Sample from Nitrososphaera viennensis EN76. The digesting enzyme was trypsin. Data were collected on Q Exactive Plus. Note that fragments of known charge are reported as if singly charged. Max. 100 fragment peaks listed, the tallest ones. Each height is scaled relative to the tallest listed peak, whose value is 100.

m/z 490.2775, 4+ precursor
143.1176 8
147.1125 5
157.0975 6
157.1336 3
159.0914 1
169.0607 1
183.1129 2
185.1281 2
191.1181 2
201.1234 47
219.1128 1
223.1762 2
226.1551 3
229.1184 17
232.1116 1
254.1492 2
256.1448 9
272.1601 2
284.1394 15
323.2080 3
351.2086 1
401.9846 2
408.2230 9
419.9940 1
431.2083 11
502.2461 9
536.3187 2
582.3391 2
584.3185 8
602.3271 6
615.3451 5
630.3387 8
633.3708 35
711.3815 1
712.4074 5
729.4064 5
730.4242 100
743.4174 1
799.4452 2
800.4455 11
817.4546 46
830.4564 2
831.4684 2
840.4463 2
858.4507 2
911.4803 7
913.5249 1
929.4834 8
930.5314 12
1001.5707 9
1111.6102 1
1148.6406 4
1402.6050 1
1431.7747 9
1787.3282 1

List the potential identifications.
VEGIKPWFALSPPKGGFK, probability 0.99

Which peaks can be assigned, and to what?
  147.1125 y1
  408.2230 y4
  536.3187 y5
  633.3708 y6
  730.4242 y7
  817.4546 y8
  930.5314 y9
  1001.5707 y10
  1148.6406 y11
  1431.7747 y13
  229.1184 b2
  799.4452 y8-H2O
  201.1234 a2
  157.1336 int. AL-CO
  185.1281 int. AL
  191.1181 int. FA-CO
  219.1128 int. FA
  226.1551 int. KP
  254.1492 int. ALS-H2O
  256.1448 int. PW-CO
  272.1601 int. ALS
  284.1394 int. PW
  323.2080 int. PPK
  431.2083 int. PWF
  502.2461 int. PWFA
  584.3185 int. PPKGGF
  159.0914 imm. W